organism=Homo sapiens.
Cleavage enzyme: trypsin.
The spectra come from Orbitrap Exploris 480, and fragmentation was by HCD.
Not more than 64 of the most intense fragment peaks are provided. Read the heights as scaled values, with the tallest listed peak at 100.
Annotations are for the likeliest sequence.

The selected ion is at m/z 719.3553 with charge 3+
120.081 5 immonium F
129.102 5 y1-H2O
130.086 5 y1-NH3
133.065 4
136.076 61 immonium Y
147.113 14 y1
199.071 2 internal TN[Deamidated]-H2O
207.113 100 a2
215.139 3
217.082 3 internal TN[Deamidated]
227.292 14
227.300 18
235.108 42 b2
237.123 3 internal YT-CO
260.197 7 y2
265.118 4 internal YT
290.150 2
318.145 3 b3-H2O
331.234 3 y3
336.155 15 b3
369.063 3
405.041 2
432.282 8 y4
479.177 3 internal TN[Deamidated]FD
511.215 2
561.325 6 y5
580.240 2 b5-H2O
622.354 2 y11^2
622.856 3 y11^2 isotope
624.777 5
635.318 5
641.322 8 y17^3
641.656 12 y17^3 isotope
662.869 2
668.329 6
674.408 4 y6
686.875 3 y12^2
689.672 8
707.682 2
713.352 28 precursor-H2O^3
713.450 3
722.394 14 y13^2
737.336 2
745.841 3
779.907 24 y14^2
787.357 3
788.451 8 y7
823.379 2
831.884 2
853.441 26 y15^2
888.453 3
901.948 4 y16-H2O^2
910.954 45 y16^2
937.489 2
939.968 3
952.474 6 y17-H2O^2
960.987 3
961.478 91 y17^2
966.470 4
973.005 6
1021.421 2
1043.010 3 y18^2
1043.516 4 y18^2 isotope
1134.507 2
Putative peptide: AYTN[Deamidated]FDAERDALNIETAIK, confident
Theoretical neutral mass: 2155.0433 Da; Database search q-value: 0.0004; Order taken from the database: R9-L12